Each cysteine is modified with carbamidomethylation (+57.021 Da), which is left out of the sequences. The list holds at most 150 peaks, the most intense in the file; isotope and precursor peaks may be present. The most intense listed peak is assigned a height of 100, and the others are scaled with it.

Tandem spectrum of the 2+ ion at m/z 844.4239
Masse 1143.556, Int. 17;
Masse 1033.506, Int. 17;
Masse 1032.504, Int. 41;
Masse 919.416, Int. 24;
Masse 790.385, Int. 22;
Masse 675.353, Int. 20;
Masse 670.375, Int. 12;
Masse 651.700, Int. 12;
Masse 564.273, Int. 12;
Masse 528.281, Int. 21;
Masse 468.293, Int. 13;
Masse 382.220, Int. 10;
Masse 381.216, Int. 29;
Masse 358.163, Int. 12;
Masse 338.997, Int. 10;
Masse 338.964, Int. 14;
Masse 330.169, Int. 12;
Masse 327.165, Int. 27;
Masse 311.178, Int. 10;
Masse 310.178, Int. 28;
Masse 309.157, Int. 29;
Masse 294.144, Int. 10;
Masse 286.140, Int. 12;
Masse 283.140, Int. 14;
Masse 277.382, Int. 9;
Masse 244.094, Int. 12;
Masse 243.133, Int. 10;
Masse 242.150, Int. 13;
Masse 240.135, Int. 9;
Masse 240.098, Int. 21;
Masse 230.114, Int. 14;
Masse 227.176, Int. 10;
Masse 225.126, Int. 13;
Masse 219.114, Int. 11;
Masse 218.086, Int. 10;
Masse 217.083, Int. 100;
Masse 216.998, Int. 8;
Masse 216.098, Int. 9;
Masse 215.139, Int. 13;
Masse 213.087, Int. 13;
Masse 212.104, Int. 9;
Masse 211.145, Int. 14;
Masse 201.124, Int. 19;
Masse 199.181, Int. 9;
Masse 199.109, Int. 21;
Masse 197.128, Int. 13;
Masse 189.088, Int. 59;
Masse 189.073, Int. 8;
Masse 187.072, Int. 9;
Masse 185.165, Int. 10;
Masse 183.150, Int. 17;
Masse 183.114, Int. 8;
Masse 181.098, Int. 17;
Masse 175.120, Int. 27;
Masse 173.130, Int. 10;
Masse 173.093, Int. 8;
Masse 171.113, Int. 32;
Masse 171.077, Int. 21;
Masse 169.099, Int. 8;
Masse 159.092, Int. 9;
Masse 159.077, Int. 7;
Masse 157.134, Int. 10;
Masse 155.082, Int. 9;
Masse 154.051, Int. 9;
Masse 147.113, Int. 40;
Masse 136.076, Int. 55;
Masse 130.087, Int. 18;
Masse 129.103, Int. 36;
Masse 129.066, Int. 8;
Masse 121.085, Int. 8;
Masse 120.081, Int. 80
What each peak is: Imm-F (120.08) | Imm-F isotope (121.09) | y1-H2O (129.10) | y1-NH3 (130.09) | Imm-Y (136.08) | y1 (147.11) | internal PT-CO (171.11) | internal PT-H2O (181.10) | internal LP-CO (183.15) | a2 (189.09) | internal PT (199.11) | internal LP (211.15) | internal TQ-H2O (212.10) | internal EL-CO (215.14) | b2 (217.08) | b2 isotope (218.09) | internal FA (219.11) | internal EL-H2O (225.13) | internal TQ (230.11) | internal QL (242.15) | internal EL (243.13) | internal PTQ-H2O (309.16) | y2 (310.18) | y2 isotope (311.18) | internal PTQ (327.17) | b3 (330.17) | internal LED (358.16) | y3 (381.22) | y3 isotope (382.22) | y4 (528.28) | y5 (675.35) | y6 (790.39) | y7 (919.42) | y8 (1032.50) | y8 isotope (1033.51) | y9-NH3 (1143.56)
Matches:
1) SELPTQLEDFFAYK (near certain)
Modified residues: none | Chemical formula: C79H114N16O25 | Monoisotopic mass: 1686.8141 Da | Precursor mass error: +11.3 ppm | Cleavages seen: 10 of 13 | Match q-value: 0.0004 | Protein: Histidine-rich glycoprotein (HRG, H0W2U2) | Residues: 451-464 | Organism: Cavia porcellus | Observed mass: 1686.833 Da | Residues whose order the peaks leave open: S1-E2, P4-Q6

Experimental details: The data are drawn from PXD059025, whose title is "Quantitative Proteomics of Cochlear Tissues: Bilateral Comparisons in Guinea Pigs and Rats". The study covers Rattus norvegicus and Cavia porcellus. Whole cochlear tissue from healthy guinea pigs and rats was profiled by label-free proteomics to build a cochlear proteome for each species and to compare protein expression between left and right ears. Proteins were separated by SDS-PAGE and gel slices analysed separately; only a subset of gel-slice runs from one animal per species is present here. Experimental condition: run type: fraction series; material: cochlea (whole tissue); health: healthy; extract: SDS-PAGE in-gel trypsin digest; fraction: gel slice 3. Proteolytic enzyme: trypsin. Fragmentation: HCD; instrument: Q Exactive.